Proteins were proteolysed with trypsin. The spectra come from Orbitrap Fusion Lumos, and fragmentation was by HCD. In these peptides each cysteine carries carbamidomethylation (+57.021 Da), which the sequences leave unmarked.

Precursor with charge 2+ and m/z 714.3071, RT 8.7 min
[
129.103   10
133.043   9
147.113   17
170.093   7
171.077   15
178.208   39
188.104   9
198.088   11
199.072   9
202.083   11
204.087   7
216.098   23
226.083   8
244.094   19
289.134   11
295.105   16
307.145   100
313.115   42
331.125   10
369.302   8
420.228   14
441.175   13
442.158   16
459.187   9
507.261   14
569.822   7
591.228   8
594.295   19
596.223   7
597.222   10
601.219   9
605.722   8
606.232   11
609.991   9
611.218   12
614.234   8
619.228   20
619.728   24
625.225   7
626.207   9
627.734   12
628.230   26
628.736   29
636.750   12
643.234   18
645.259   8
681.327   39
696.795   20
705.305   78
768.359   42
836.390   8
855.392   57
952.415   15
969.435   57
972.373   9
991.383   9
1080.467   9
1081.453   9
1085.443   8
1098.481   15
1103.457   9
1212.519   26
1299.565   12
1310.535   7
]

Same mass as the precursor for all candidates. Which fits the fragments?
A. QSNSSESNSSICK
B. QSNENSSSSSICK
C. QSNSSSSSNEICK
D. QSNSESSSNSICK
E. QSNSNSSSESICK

Selected: B, QSNENSSSSSICK. Series b and y, matched ions: 9 for A, 14 for B, 8 for C, 8 for D and 8 for E.

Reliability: 99%
Peak labels: 129.103 = y1-H2O, 133.043 = Imm-C(cam), 147.113 = y1, 188.104 = a2, 198.088 = b2-H2O, 199.072 = b2-NH3, 202.083 = SN internal, 216.098 = b2, 226.083 = NE-H2O internal, 244.094 = NE internal, 289.134 = y2-H2O, 307.145 = y2, 313.115 = b3-NH3, 331.125 = SNE internal, 420.228 = y3, 441.175 = b4-H2O, 442.158 = b4-NH3, 459.187 = b4, 507.261 = y4, 594.295 = y5, 643.234 = b6-NH3, 681.327 = y6, 705.305 = prec-H2O++, 768.359 = y7, 855.392 = y8, 952.415 = y9-NH3, 969.435 = y9, 1080.467 = y10-H2O, 1081.453 = y10-NH3, 1098.481 = y10, 1103.457 = b11-H2O, 1212.519 = y11, 1299.565 = y12